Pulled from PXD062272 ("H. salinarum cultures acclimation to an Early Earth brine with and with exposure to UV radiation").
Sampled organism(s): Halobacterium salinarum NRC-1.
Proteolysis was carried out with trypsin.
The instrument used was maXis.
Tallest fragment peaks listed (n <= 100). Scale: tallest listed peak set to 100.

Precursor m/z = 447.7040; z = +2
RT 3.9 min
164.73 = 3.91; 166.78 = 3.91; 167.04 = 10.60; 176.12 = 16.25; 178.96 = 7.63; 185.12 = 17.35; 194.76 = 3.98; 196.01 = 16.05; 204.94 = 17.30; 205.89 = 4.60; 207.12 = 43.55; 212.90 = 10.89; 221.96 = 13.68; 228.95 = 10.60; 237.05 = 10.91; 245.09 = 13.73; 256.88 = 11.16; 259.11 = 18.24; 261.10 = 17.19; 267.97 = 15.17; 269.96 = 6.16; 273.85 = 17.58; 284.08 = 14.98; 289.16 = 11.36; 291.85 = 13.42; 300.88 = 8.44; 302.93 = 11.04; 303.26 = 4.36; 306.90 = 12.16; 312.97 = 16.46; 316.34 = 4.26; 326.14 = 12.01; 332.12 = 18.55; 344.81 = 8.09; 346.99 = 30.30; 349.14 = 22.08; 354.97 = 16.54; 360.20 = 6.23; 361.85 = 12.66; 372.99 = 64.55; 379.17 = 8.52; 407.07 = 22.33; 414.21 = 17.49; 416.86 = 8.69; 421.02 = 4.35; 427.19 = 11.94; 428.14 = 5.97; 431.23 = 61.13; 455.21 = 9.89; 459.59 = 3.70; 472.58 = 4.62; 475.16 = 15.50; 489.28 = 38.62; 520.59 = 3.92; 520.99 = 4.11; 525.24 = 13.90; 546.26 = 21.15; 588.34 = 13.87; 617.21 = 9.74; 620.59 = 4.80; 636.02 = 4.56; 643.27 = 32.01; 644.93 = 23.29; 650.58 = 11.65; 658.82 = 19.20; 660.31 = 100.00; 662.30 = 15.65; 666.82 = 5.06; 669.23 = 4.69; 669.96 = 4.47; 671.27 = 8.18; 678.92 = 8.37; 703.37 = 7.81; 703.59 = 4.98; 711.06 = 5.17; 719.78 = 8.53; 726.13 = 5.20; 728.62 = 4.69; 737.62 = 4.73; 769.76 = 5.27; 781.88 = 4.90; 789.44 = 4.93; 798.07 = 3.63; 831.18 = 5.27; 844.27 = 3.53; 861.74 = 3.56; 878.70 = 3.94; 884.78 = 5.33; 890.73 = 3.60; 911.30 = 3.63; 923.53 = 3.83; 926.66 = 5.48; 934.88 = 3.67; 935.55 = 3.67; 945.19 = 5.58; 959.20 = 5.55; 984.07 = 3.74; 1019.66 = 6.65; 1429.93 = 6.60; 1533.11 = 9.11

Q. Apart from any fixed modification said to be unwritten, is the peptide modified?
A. No, there is none to report.

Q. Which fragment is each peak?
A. {"y2": 289.16, "y3": 360.20, "y4": 431.23, "y5": 546.26, "y6": 660.31, "b3": 349.14, "y4-NH3": 414.21, "y6-NH3": 643.27, "b3-NH3": 332.12, "a2": 207.12}

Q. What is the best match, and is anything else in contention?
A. SFNDAANR (0.99)